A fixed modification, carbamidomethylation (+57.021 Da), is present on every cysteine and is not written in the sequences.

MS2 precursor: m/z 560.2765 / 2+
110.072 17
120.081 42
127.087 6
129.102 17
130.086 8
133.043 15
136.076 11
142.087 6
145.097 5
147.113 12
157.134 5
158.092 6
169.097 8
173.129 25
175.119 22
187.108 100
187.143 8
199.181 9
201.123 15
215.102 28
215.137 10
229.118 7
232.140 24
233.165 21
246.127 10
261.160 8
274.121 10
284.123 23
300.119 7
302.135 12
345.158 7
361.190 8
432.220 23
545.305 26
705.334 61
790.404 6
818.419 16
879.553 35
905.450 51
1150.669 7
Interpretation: DVSLCLAEGR
Est. probability: 99%
Modifications: only the fixed ones
Elemental formula: C45H78N14O17S
Theoretical neutral mass: 1118.5390 Da
Precursor error: -0.5 ppm
Matched intensity: 64%
Bonds covered: 7 of 9
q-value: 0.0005
Observed mass: 1118.538 Da
Residues the ladder does not order: D1-V2, A7-E8
Annotated peaks: 133.043 is immonium C(cam), 158.092 is y1-NH3, 173.129 is int. SL-CO, 175.119 is y1, 187.108 is a2, 201.123 is int. SL, 215.102 is b2, 232.140 is y2, 246.127 is int. LC-CO, 274.121 is int. LC, 284.123 is b3-H2O, 302.135 is b3, 345.158 is int. CLA, 432.220 is y4, 545.305 is y5, 705.334 is y6, 818.419 is y7, 905.450 is y8

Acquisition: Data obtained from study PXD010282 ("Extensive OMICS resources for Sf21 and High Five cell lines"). Organisms in this study: Spodoptera frugiperda and Trichoplusia ni. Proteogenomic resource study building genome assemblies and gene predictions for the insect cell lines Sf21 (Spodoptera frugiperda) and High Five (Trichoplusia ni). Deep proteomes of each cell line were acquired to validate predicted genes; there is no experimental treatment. Enzyme: trypsin. Fragment peaks have been charge-reduced to 1+ wherever their charge could be determined.